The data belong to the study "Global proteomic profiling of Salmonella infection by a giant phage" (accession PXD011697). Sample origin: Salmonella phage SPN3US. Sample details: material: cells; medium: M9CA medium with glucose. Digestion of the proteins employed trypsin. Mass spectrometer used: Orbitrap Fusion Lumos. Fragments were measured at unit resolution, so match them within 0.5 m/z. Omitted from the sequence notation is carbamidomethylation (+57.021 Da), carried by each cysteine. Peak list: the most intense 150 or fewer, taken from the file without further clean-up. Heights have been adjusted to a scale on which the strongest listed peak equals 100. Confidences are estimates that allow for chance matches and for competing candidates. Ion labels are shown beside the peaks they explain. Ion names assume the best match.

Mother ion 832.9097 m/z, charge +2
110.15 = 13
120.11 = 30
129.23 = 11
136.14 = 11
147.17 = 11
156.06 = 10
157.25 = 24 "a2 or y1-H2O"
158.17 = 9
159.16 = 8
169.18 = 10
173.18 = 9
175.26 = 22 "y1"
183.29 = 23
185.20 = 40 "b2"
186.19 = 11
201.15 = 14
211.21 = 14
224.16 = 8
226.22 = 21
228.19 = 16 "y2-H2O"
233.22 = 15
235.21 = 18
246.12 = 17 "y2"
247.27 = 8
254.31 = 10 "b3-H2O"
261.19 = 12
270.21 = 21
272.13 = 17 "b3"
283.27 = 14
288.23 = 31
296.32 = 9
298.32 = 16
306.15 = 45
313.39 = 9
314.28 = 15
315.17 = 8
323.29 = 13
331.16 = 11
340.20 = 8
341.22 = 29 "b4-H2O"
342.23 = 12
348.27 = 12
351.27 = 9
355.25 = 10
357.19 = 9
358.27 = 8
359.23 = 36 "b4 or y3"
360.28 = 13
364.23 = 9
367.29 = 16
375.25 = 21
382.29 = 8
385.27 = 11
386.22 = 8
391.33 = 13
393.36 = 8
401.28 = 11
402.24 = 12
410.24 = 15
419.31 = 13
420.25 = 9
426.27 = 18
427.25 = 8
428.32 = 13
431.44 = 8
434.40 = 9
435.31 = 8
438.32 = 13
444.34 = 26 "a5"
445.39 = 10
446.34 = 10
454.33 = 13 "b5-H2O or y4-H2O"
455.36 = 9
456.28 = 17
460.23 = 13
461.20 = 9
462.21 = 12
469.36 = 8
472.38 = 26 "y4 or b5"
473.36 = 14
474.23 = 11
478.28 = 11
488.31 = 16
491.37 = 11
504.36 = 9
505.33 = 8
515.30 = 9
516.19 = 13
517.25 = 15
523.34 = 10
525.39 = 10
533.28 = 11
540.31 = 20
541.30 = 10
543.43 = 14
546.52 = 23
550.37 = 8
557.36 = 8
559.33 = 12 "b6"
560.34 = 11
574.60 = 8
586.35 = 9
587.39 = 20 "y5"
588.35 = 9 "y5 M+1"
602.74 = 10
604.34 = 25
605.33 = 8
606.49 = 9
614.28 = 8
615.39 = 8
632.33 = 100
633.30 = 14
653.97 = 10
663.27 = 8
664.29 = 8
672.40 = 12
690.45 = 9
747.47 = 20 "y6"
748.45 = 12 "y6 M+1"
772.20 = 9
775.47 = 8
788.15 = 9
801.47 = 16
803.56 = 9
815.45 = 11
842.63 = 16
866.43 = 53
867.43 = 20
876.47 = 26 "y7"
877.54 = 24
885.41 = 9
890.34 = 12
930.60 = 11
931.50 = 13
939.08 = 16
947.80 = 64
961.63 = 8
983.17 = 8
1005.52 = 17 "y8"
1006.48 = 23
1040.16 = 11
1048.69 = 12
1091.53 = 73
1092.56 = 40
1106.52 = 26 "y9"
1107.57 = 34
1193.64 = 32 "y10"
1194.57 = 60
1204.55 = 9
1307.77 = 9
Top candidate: LASSLSTEECDLLAR
Match probability: 99%
PTMs: only the fixed ones
Formula: C68H117N19O27S
Monoisotopic mass: 1663.8087 Da
Explained intensity: 19%
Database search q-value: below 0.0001